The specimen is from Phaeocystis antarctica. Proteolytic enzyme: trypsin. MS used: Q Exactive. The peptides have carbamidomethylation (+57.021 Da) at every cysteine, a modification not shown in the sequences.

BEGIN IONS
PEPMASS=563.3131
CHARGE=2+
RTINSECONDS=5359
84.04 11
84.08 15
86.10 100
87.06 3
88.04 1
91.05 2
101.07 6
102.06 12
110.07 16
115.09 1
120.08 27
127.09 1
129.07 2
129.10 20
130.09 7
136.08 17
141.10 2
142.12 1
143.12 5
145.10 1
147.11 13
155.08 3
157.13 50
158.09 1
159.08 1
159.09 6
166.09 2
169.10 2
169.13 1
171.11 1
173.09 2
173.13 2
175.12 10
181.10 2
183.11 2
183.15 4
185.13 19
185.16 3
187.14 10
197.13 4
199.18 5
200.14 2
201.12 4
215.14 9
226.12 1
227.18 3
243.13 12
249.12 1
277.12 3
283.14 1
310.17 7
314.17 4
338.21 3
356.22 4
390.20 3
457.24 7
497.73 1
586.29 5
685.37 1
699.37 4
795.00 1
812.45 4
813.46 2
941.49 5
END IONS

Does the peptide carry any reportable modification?
Modifications to report: none.

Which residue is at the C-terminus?
Lysine (K)

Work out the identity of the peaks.
147.11	y1 +K
310.17	y2 +Y
457.24	y3 +F
586.29	y4 +E
699.37	y5 +L
812.45	y6 +L
941.49	y7 +E
185.13	b2 +AI
314.17	b3 +E
129.10	y1-H2O
130.09	y1-NH3
157.13	a2
199.18	internal LL-CO
215.14	internal IE-CO
227.18	internal LL
243.13	internal IE
249.12	internal EF-CO
277.12	internal EF
338.21	internal IEL-H2O
356.22	internal IEL
390.20	internal LEF
84.04	immonium E-H2O
84.08	immonium K-NH3
86.10	immonium L/I
102.06	immonium E
120.08	immonium F
136.08	immonium Y

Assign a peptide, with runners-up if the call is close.
1. AIELLEFYK, probability 99%

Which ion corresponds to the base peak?
The peak at m/z 86.10 comes from immonium L/I, that is, the immonium ion of leucine or isoleucine.